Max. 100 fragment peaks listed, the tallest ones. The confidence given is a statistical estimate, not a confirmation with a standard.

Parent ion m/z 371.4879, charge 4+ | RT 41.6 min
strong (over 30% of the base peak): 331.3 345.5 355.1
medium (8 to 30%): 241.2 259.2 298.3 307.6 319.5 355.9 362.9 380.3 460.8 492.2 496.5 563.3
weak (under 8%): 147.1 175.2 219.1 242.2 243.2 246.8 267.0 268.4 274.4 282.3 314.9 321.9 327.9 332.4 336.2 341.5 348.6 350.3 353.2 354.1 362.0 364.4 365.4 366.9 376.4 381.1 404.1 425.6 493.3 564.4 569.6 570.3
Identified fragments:
246.8 y4++
274.4 y2+
282.3 y5++
331.3 b5+++ or y6++
345.5 y3+
362.9 b2++
380.3 y7++
460.8 b4++
492.2 y4+
493.3 y4+ isotope
496.5 b5++
563.3 y5+
564.4 y5+ isotope
Match: (tmt)-HK(tmt)PVAFAVR
Probability correct: 0.99
Modifications: a TMT 6/10/11-plex tag on the N-terminus and a TMT 6/10/11-plex tag on K2
Formula: C64[13C]8H117N17[15N]2O14
Precursor mass error: -0.8 ppm
Bonds covered: 5 of 8
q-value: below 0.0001
From protein: Voltage-dependent L-type calcium channel subunit beta-3 (Cacnb3, P54285)
Location: 57-65
Taxon: Mus musculus

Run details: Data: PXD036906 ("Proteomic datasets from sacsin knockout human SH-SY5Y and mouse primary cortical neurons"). Source organism: Mus musculus. The sample was digested using trypsin. The technique used to fragment the peptides was CID. Fragment m/z values are accurate only to about 0.5.